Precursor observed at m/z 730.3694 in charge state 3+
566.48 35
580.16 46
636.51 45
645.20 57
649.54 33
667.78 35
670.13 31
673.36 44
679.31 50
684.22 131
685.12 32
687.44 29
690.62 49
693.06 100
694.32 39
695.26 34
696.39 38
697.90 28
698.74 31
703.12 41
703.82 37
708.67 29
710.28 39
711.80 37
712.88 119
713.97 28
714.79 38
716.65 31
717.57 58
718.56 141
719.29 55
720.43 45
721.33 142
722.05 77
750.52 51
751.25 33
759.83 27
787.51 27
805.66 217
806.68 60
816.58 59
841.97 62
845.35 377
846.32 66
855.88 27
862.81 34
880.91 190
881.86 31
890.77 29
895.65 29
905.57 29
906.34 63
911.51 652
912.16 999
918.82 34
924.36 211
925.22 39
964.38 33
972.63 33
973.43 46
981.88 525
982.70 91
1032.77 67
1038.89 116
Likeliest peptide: LNDSAGDQKLDNIDESILTK
P(correct): 0.99
Chemical formula: C91H153N25O37; Observed mass: 2188.086 Da
Matched peaks:
b13-H2O++ or b13-NH3++: 684.22
b13++ or y19+++: 693.06
y15++: 845.35
y16++: 880.91
b9-H2O: 911.51
y17++: 924.36
y18++: 981.88
y19++: 1038.89

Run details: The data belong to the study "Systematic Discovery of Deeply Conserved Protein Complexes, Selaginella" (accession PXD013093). Material from Selaginella moellendorffii was analysed. Recorded for this sample: run type: fraction series; material: green tissue; extract: native protein extract, size exclusion chromatography; fraction: SEC fraction 20. Enzyme used for proteolysis: trypsin. Source instrument: Orbitrap Fusion Lumos. Low-resolution MS/MS; allow 0.5 m/z on fragment masses.